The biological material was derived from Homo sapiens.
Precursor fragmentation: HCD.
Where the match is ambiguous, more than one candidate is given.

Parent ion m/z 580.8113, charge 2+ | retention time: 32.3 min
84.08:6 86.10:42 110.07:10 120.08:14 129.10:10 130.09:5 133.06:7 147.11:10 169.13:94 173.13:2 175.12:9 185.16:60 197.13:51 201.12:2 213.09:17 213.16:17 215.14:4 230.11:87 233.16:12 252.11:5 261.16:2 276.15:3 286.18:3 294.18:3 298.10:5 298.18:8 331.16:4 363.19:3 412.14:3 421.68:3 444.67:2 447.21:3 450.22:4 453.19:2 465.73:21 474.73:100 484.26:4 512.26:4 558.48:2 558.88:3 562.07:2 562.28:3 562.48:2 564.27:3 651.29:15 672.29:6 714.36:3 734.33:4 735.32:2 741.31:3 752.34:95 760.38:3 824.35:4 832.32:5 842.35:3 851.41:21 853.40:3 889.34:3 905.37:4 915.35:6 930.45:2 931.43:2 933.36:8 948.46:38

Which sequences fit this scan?
1. LVPVTSNSSEK - 0.99

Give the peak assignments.
84.08 = immonium K-NH3; 86.10 = immonium L/I; 129.10 = y1-H2O; 130.09 = y1-NH3; 147.11 = y1; 169.13 = int(VP-CO); 173.13 = int(VT-CO); 185.16 = a2; 197.13 = int(VP); 201.12 = int(VT); 213.16 = b2; 276.15 = y2; 298.18 = int(PVT); 363.19 = y3; 450.22 = y4; 465.73 = y9-H2O^2; 474.73 = y9^2; 564.27 = y5; 651.29 = y6; 734.33 = y7-H2O; 735.32 = y7-NH3; 752.34 = y7; 851.41 = y8; 930.45 = y9-H2O; 931.43 = y9-NH3; 948.46 = y9

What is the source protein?
U3 small nucleolar RNA-associated protein 4 homolog (UTP4, Q969X6), residues 265 to 275.

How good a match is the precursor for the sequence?
Computed m/z 580.8115, giving -0.4 ppm error.

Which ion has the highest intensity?
The ion observed at m/z 474.73 is y9^2. It represents the last 9 residues (PVTSNSSEK), charge 2+.